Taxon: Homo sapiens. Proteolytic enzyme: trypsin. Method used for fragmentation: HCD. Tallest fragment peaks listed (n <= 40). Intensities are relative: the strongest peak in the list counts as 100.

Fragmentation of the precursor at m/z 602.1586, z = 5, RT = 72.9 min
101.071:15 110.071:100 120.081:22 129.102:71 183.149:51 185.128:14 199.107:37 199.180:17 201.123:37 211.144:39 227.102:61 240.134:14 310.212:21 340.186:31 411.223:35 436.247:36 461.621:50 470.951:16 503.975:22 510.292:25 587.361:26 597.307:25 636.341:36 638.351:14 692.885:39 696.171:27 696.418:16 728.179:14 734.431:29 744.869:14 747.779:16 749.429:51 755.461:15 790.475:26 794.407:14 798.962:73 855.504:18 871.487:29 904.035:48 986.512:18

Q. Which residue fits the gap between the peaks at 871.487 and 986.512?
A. The step is 115.025; aspartate (D) has residue mass 115.027 and matches it.

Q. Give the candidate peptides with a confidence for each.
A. PELAVQKVVVHPLVLLSVVDHFNRIGK
Certainty: almost certain

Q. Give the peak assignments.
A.
y5	587.36
y6	734.43
y7	871.49
y7(2+)	436.25
y8	986.51
y11(2+)	636.34
y12(2+)	692.89
y13(2+)	749.43
y14(2+)	798.96
y15(2+)	855.50
y16(2+)	904.04
y20(3+)	747.78
y21(3+)	790.48
b2	227.10
b3	340.19
b4	411.22
b5	510.29
b6	638.35
b13(3+)	470.95
b14(2+)	755.46
b14(3+)	503.98
y1-H2O	129.10
a2	199.11
internal-PL-CO	183.15
internal-LA	185.13
internal-LS	201.12
internal-PL	211.14
internal-PLV	310.21
Q immonium	101.07
H immonium	110.07
F immonium	120.08

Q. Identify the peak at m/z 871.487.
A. The ion y7 accounts for m/z 871.487: the last 7 residues (HFNRIGK), charge 1+.

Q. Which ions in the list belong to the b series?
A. b2, b3, b4, b5, b6, b13 and b14.

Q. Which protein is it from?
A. 26S proteasome non-ATPase regulatory subunit 7 (PSMD7, P51665), residues 2 to 28.